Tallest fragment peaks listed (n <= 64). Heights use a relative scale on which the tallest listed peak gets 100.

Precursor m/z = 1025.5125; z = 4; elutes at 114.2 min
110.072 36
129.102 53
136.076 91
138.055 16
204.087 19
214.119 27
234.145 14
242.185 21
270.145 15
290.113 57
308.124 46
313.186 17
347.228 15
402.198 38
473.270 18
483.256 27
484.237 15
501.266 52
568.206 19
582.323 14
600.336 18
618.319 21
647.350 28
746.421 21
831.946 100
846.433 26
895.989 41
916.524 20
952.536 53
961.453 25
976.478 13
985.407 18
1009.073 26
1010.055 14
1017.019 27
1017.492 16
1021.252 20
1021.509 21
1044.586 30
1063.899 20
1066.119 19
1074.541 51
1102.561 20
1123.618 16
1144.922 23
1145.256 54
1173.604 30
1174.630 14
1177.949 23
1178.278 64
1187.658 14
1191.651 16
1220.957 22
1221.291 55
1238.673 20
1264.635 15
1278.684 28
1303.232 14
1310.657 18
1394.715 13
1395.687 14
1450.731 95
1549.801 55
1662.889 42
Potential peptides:
- GSYMEVEDNRSQVETEDLILKPGVVHVIDIDRGEEK (confidence 0.90)
Modifications: none
Elemental formula: C175H284N48O63S
Calculated monoisotopic mass: 4098.0216 Da
Intensity explained: 57%
Backbone bonds with an ion: 16 of 35
Protein match: Aquaporin-4 (Aqp4, P55088)
Explained peaks: [(831.946, "y15^2"), (136.076, "imm(Y)"), (1178.278, "y31^3+i"), (290.113, "b3-H2O"), (1221.291, "y32^3+i"), (1145.256, "y30^3+i"), (129.102, "y1-H2O"), (952.536, "y17^2"), (1074.541, "y9"), (308.124, "b3"), (1662.889, "y15"), (895.989, "y16^2"), (110.072, "imm(H)"), (1173.604, "y10"), (1009.073, "y18^2"), (846.433, "y7"), (961.453, "y8"), (1177.949, "y31^3"), (1144.922, "y30^3"), (1220.957, "y32^3"), (1021.509, "precursor-NH3^4+i"), (618.319, "y5"), (242.185, "LK internal"), (1021.252, "precursor-NH3^4"), (568.206, "b5"), (985.407, "b17^2"), (1310.657, "y11"), (1264.635, "y33^3"), (1187.658, "y21^2")]
Apparently also in the isolation window: TSVNVVGDSFGAGIVYHLSK/2 at m/z 1025.53, with y2 234.145, y3 347.228, b4 402.198, b5 501.266, b6 600.336, y5 647.350, y6 746.421, y8 916.524, y10 1044.586, y11 1191.651, y12 1278.684, y14 1450.731, y15 1549.801

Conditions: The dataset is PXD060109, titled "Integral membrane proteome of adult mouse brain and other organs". The sample material stems from Mus musculus. Recorded for this sample: genotype: wild type; material: forebrain; extract: integral membrane fraction (carbonate-extracted); time: adult. Digestion of the proteins employed trypsin.